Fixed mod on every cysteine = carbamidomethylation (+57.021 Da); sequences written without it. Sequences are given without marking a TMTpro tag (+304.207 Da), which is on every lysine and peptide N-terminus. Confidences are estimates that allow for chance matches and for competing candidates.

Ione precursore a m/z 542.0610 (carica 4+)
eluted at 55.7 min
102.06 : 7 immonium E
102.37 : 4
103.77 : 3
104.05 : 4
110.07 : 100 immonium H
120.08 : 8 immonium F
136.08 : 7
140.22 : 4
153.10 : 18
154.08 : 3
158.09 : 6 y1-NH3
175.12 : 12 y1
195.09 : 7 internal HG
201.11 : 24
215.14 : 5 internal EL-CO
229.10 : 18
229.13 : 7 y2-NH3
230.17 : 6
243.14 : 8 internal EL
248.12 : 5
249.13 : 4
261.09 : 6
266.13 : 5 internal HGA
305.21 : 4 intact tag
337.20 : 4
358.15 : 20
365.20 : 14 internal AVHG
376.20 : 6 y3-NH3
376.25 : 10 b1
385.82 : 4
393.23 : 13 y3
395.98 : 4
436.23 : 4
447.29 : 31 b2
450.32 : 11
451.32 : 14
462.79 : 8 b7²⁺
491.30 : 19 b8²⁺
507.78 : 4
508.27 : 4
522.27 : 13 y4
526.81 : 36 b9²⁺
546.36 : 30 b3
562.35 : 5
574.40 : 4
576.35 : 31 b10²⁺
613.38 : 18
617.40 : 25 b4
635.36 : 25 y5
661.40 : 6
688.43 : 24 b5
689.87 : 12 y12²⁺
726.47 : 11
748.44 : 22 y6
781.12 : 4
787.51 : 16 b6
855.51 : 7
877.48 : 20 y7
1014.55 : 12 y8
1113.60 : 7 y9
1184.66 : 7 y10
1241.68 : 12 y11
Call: AAVAAVHGAVHELLEFAR
Confidence in the match: 0.99
Not ruled out: none in contention
Mods: only the fixed ones | Formula: C92[13C]7H158N26[15N]2O26 | Error: +3.3 ppm | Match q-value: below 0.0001 | Organism: Mus musculus | Measured neutral mass: 2164.215 Da

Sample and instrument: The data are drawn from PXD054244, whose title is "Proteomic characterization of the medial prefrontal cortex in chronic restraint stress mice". Organism(s): Mus musculus. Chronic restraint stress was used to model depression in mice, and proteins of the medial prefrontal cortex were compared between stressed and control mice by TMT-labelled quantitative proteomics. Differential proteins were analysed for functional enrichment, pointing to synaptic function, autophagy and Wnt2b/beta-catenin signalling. Conditions of this sample: material: medial prefrontal cortex. Enzyme: trypsin. The spectra were recorded on Orbitrap Fusion Lumos.